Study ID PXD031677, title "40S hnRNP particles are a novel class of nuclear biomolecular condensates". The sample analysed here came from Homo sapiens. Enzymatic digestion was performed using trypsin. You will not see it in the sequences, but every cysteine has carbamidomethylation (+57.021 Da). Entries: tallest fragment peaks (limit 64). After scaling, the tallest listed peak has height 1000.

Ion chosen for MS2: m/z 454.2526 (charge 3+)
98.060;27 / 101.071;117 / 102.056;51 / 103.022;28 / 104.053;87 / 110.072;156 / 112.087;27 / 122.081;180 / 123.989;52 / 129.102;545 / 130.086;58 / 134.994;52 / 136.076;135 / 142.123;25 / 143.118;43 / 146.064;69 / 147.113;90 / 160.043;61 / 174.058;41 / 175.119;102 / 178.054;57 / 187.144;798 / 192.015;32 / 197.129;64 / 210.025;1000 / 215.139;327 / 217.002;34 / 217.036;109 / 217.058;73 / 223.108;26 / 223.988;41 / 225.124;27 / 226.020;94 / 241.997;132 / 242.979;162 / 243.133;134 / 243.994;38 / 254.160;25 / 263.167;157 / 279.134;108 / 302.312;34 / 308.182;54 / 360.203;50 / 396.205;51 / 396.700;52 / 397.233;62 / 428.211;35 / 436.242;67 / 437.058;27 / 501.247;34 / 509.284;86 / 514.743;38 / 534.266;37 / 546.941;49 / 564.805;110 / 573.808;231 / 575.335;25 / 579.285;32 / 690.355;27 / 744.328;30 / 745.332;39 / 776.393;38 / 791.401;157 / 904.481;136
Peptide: TIEIITDRQSGK 0.99
Modifications: none | Calculated monoisotopic mass: 1359.7358 Da | Mass error: +0.1 ppm | Backbone bonds with an ion: 7 of 11 | Termini: one end was not made by the enzyme | Order not shown by the fragments: T1-I2, R8-G11
Matched peaks: 101.071 -> Q immonium, 102.056 -> E immonium, 112.087 -> R-NH3 immonium, 129.102 -> y1-H2O, 130.086 -> y1-NH3, 147.113 -> y1, 187.144 -> a2, 197.129 -> b2-H2O, 215.139 -> b2, 396.205 -> y7++, 509.284 -> y9++, 564.805 -> y10-H2O++, 573.808 -> y10++, 575.335 -> y5, 690.355 -> y6, 791.401 -> y7, 904.481 -> y8